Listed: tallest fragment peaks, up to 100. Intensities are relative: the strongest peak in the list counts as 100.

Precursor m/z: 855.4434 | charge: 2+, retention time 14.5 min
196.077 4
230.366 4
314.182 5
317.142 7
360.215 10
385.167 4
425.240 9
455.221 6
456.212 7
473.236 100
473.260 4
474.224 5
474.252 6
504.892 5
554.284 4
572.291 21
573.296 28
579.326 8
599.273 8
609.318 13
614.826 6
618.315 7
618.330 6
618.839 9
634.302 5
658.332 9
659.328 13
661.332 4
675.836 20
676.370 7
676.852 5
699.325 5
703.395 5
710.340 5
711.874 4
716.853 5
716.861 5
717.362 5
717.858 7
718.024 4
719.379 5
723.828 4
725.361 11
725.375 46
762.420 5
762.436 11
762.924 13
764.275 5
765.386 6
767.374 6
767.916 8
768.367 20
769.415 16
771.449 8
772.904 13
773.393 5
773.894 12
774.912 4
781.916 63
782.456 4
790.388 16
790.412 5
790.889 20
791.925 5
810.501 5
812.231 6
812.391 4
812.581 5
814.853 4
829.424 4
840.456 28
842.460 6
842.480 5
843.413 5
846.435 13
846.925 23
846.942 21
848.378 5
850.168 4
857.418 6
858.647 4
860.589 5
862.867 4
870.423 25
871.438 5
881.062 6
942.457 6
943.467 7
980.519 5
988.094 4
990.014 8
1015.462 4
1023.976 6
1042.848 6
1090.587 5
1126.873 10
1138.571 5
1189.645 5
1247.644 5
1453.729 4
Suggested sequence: KTQDPAKAPNSPDVLE [confident]
PTMs: none | Theoretical neutral mass: 1708.8632 Da | Error: +5.3 ppm | Intensity explained: 49% | Cleavages seen: 9 of 15 | Species: Mus musculus
Fragment matches:
360.215 y3
425.240 internal-PDVL
455.221 b4-H2O
456.212 b4-NH3
473.236 b4
554.284 y5-H2O
572.291 y5
579.326 internal-PAKAPN
609.318 b12-H2O++
618.330 b12++
659.328 y6
675.836 b13++
716.853 b14-NH3++
725.375 b14++
769.415 b7
772.904 b15-H2O++
773.393 b15-NH3++
781.916 b15++
840.456 b8
846.435 precursor-H2O++
846.925 precursor-NH3++
846.942 precursor-H2O++ isotope
870.423 y8
1138.571 b11

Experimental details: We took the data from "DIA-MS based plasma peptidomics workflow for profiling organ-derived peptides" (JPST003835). Sample organism: Mus musculus. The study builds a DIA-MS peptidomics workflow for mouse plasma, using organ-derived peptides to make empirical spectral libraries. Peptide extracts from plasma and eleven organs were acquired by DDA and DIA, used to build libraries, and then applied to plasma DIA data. Conditions of this sample: material: kidney; extract: endogenous peptide extract. The spectra come from peptides that were not subjected to protease digestion. The instrument in this experiment was timsTOF HT.